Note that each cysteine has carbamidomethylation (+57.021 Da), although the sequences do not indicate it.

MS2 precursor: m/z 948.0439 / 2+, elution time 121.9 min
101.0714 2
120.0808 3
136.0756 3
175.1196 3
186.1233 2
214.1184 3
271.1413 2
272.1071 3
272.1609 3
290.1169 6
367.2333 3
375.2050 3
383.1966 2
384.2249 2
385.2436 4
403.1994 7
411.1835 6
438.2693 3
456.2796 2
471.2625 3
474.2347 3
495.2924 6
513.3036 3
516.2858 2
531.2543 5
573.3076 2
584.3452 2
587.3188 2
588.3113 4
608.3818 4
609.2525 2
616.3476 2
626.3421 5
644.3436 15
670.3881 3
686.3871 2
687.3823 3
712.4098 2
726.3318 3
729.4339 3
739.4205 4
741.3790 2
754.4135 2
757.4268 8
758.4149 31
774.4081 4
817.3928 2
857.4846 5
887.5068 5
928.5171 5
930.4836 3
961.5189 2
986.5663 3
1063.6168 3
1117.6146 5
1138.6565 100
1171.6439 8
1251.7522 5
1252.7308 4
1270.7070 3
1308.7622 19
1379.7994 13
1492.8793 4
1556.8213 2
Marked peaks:
  175.1196 y1 +R
  758.4149 y7
  857.4846 y8 +V
  928.5171 y9 +A
  1138.6565 y11 +PI
  1251.7522 y12 +L
  1308.7622 y13 +G
  1379.7994 y14 +A
  1492.8793 y15 +L
  290.1169 b3 +MSA
  403.1994 b4 +L
  516.2858 b5 +L
  587.3188 b6 +A
  644.3436 b7 +G
  757.4268 b8 +L
  272.1071 b3-H2O
  739.4205 b8-H2O
  375.2050 a4
  616.3476 a7
  729.4339 a8
  272.1609 int. SAL
  385.2436 int. SALL
Possible peptides:
1. MSALLAGLPIAVPGTTINR | 99%
PTMs: none | Formula: C84H147N23O24S | Calculated monoisotopic mass: 1894.0710 Da | Bonds covered: 10 of 18 | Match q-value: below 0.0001 | Order not fixed by the main ion series: M1-A3, P9-I10, P13-N18

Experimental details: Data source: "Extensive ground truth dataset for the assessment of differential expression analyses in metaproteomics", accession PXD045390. Proteolysis was carried out with trypsin. The instrument in this experiment was Orbitrap Exploris 480; ions were fragmented by HCD.